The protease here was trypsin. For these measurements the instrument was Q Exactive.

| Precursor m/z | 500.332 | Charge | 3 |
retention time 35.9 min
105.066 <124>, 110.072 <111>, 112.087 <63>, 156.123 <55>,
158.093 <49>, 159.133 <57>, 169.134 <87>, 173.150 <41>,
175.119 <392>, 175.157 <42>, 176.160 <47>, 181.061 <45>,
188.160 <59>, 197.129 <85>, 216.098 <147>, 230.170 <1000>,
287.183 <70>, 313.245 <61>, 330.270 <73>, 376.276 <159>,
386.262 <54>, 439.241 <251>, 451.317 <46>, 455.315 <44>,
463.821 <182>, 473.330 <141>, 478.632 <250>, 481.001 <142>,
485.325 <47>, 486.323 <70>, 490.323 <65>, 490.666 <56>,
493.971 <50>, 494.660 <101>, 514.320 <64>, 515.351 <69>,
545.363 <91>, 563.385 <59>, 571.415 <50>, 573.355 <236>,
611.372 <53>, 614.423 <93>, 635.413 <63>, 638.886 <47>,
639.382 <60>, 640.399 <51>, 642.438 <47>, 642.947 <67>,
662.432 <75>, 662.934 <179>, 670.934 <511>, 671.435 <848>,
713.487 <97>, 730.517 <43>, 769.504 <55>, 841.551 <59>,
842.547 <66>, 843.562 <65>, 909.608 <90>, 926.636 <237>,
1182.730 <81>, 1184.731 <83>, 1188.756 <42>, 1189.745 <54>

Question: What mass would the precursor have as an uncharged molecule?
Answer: The m/z less the proton mass (1.00728), all multiplied by 3, is 1497.974 Da.

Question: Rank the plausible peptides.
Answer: SQK(+229.16)PVVVK(+229.16)R
Certainty: very likely
Runners-up: none close

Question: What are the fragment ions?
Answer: 175.12 = y1 | 730.52 = y4 | 926.64 = y6 | 463.82 = y6 2+ | 216.10 = b2 | 573.36 = b3 | 287.18 = b3 2+ | 662.93 = b8 2+ | 158.09 = y1-NH3 | 515.35 = y2-NH3 | 614.42 = y3-NH3 | 713.49 = y4-NH3 | 909.61 = y6-NH3 | 545.36 = a3 | 494.66 = precursor-NH3 3+ | 112.09 = immonium R-NH3 | 230.17 = intact tag

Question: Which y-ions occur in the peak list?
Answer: y1, y4 and y6.

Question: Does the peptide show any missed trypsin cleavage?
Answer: 1 found, after K8.